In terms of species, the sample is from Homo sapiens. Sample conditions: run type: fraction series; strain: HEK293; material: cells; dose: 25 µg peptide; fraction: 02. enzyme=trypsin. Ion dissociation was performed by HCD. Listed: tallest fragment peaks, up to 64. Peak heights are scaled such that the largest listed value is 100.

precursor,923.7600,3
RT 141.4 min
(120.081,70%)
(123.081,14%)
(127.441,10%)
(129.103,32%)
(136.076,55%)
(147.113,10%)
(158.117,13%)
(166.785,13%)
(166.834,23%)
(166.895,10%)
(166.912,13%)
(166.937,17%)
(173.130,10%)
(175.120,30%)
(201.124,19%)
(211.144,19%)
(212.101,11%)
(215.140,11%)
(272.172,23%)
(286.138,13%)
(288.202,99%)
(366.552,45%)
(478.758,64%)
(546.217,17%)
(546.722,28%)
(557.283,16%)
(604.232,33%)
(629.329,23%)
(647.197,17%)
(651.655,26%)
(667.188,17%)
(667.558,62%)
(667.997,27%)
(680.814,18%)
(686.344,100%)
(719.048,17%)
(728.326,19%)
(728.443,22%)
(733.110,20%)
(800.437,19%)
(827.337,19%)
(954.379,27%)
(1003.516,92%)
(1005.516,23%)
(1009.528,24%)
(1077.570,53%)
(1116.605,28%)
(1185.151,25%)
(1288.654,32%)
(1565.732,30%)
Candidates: {"[+43.0058]-YSHDFNFHINYGDLGFLGPEDLR": "highly likely"}
Mods: carbamylation on the N-terminus
Chemical formula: C127H173N33O38
Calculated monoisotopic mass: 2768.2619 Da
Precursor error: -1.4 ppm
Backbone bonds with an ion: 10 of 22
Protein's organism: Homo sapiens
Order taken from the database: Y1-F7, N10-Y11, G12-D13, G15-L17, P19-D21
Peak annotations: 120.081 -> imm F, 136.076 -> imm Y, 175.120 -> y1, 286.138 -> internal GDL, 288.202 -> y2, 546.217 -> b8^2, 629.329 -> y5, 686.344 -> y6, 827.337 -> b13^2, 954.379 -> b7, 1003.516 -> y9, 1116.605 -> y10, 1288.654 -> y12, 1565.732 -> y14